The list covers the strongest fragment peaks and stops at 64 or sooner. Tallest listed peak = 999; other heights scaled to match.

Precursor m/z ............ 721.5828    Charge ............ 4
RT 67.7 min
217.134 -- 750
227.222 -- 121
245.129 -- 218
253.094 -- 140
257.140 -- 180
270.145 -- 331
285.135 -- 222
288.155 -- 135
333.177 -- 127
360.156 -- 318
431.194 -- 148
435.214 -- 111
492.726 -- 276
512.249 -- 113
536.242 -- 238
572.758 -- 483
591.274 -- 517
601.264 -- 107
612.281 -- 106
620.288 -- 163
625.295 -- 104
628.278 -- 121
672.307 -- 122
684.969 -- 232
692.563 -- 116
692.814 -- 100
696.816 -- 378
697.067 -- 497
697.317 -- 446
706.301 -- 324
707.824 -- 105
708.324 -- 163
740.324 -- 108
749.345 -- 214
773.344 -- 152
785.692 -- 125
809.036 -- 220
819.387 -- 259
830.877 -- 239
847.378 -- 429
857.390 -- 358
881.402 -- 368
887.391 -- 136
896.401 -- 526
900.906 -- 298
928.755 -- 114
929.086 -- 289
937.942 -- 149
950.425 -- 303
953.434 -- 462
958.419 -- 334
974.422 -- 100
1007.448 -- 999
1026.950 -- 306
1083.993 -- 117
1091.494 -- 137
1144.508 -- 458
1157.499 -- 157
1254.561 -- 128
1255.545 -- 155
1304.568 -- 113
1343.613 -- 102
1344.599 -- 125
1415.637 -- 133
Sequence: VPFDASTLHDSPAMAAQHGMIDSGNGEK
How sure: 0.99
Competing matches: none
Mods: none; Calculated monoisotopic mass: 2882.2963 Da; Error: +2.0 ppm; Share of listed intensity explained: 69%; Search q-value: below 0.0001; Measured neutral mass: 2882.302 Da; Residues whose order the peaks leave open: A5-L8, P12-A13, A16-Q17, S23-N25, G26-K28
Marked peaks: 1007.448 -> y10 | 217.134 -> int(PF-CO) | 896.401 -> y26^3+ | 591.274 -> y6 | 697.067 -> y27^4+ M+1 | 572.758 -> y11^2+ | 1144.508 -> y11 | 697.317 -> y27^4+ M+2 | 847.378 -> y25^3+ | 696.816 -> y27^4+ | 857.390 -> y17^2+ | 958.419 -> y19^2+ | 706.301 -> y7 | 360.156 -> int(PFD) | 1026.950 -> y20^2+ | 950.425 -> y9 | 900.906 -> y18^2+ | 929.086 -> y27^3+ M+1 | 819.387 -> y8 | 684.969 -> y20^3+ | 809.036 -> y24^3+ | 245.129 -> int(PF) | 708.324 -> y14^2+ M+1 | 1255.545 -> y12-NH3 | 773.344 -> y15^2+ | 431.194 -> int(PFDA) | 253.094 -> int(HD) | 1254.561 -> y12-H2O | 333.177 -> y3 | 672.307 -> y13^2+ | 628.278 -> y12-NH3^2+ | 928.755 -> y27^3+ | 512.249 -> b5-H2O | 707.824 -> y14^2+ | 625.295 -> b12-H2O^2+ | 1343.613 -> y13

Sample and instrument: Organism(s): Danio rerio. The digest was prepared with trypsin. Fragmented by HCD.